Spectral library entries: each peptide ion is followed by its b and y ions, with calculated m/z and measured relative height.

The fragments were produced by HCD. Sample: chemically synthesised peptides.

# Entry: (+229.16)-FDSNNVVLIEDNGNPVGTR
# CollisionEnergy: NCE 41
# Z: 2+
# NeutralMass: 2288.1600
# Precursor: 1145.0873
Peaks
807.383 = 100 = b5+
492.266 = 94 = b2+
814.417 = 93 = y8+
906.452 = 68 = b6+
1005.520 = 51 = b7+
693.341 = 41 = b4+
377.239 = 32 = b1+
529.309 = 32 = y5+
175.119 = 31 = y1+
1118.604 = 23 = b8+
929.444 = 21 = y9+
1383.723 = 19 = y13+
333.188 = 17 = y3+
700.374 = 16 = y7+
579.298 = 9 = b3+
1171.570 = 9 = y11+
643.352 = 7 = y6+
1058.486 = 7 = y10+
1284.654 = 7 = y12+
276.167 = 6 = y2+
1231.688 = 5 = b9+

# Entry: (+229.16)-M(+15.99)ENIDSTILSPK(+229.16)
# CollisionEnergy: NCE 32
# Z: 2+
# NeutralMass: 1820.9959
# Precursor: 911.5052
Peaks
473.328 = 100 = y2+
560.361 = 46 = y3+
673.445 = 22 = y4+
974.608 = 22 = y7+
376.276 = 14 = y1+
848.402 = 13 = b5+
1089.635 = 11 = y8+
786.529 = 8 = y5+
377.206 = 6 = b1+
620.291 = 6 = b3+
887.576 = 6 = y6+
1036.482 = 6 = b7+
1149.566 = 6 = b8+
1262.650 = 6 = b9+
506.248 = 5 = b2+
733.375 = 5 = b4+
1349.682 = 5 = b10+
1316.762 = 4 = y10+
935.434 = 3 = b6+
1202.719 = 3 = y9+
1445.805 = 3 = y11+

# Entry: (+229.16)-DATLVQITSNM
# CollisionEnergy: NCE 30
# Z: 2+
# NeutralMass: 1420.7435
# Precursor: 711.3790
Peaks
857.493 = 100 = b6+
729.434 = 64 = b5+
630.366 = 57 = b4+
970.577 = 29 = b7+
264.101 = 21 = y2+
1071.625 = 14 = b8+
345.197 = 7 = b1+
452.181 = 7 = y4+
517.282 = 7 = b3+